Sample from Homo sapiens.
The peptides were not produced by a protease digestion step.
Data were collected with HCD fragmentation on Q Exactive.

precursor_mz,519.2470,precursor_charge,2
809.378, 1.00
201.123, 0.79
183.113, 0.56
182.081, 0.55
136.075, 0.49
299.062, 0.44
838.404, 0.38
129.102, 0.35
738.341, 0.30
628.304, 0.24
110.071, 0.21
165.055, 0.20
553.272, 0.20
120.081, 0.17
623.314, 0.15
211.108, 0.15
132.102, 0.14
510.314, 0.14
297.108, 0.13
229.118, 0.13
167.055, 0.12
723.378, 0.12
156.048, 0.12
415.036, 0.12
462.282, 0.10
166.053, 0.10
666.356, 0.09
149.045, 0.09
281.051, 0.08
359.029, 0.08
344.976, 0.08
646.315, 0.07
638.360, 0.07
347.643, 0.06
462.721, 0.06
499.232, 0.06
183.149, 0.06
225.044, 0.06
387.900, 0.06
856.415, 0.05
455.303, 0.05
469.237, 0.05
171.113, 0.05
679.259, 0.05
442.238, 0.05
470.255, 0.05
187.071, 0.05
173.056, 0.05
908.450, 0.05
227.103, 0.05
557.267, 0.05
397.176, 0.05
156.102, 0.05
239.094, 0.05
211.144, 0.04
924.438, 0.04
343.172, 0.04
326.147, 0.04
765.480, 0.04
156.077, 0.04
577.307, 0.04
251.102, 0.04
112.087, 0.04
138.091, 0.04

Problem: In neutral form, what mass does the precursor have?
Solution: (m/z − 1.00728) × 2 = 1036.479 Da.

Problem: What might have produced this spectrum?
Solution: EVADRIGDY
Probability: 0.99
Other candidates: nothing close

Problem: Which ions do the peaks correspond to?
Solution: 182.08 -> y1; 297.11 -> y2; 623.31 -> y5; 738.34 -> y6; 809.38 -> y7; 908.45 -> y8; 229.12 -> b2; 856.42 -> b8; 211.11 -> b2-H2O; 397.18 -> b4-H2O; 553.27 -> b5-H2O; 666.36 -> b6-H2O; 723.38 -> b7-H2O; 838.40 -> b8-H2O; 201.12 -> a2; 171.11 -> internal VA; 173.06 -> internal GD; 187.07 -> internal AD; 343.17 -> internal ADR; 442.24 -> internal VADR; 112.09 -> immonium R-NH3; 136.08 -> immonium Y

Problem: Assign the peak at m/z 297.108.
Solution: Assignment for m/z 297.108: y2, i.e. the last 2 residues (DY), charge 1+.

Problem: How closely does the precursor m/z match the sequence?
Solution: Taking 519.2485 as the calculated m/z, the error equals -3.0 ppm.